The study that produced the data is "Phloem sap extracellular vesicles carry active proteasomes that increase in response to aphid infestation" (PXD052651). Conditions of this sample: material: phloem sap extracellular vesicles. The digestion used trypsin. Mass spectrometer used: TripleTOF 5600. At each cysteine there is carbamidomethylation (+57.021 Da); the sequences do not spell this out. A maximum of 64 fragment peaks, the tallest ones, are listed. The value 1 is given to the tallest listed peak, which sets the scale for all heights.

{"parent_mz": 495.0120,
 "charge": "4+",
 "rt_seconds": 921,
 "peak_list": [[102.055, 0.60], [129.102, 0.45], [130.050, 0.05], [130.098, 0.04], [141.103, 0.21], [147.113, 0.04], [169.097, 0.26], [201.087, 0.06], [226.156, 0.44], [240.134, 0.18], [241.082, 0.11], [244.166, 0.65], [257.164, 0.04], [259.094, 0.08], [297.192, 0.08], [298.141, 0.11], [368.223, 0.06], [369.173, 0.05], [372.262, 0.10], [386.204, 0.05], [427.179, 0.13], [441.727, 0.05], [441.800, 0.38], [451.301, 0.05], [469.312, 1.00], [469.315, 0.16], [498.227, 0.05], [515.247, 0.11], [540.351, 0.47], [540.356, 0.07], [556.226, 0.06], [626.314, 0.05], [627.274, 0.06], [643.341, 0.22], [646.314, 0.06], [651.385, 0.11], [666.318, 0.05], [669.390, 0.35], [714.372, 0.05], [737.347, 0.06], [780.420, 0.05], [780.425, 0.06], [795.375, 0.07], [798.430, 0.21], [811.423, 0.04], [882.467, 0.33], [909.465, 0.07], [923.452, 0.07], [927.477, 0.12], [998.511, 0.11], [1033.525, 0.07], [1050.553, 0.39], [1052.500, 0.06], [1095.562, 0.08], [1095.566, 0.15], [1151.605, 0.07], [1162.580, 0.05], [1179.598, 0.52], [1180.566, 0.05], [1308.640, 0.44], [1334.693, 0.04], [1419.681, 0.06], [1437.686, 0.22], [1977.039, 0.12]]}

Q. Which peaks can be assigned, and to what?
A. immonium E (102.055) | y1-H2O (129.102) | int(PA-CO) (141.103) | y1 (147.113) | int(PA) (169.097) | int(AE) (201.087) | y2-H2O (226.156) | b2-NH3 (240.134) | int(EE-H2O) (241.082) | y2 (244.166) | b2 (257.164) | int(EE) (259.094) | int(KPA) (297.192) | int(PAE) (298.141) | b3-NH3 (369.173) | y3 (372.262) | b3 (386.204) | int(PAEE) (427.179) | y4-H2O (451.301) | y4 (469.312) | b4 (515.247) | y5 (540.351) | int(PAEEE) (556.226) | b5-NH3 (626.314) | b5 (643.341) | b12-NH3++ (646.314) | y6-H2O (651.385) | y6 (669.390) | y7-H2O (780.425) | y7 (798.430) | b7 (811.423) | b8 (882.467) | y8-H2O (909.465) | y8 (927.477) | y9 (998.511) | b10-NH3 (1033.525) | b10 (1050.553) | y10 (1095.566) | a11 (1151.605) | b11-NH3 (1162.580) | b11 (1179.598) | b12 (1308.640) | y13 (1334.693) | b13-H2O (1419.681) | b13 (1437.686) | precursor (1977.039)

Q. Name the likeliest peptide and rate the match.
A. KQEEKPAAPAEEEAPKPK
P(correct): 0.99

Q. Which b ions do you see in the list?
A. b2, b3, b4, b5, b7, b8, b10, b11, b12 and b13.

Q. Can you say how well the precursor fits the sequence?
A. Theory gives m/z 495.0126; the error is then -1.3 ppm.

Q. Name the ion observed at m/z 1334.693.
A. For m/z 1334.693, the assignment is y13: the last 13 residues (PAAPAEEEAPKPK), charge 1+.

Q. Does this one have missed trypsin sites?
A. No cut occurred after K1, so the count is 1.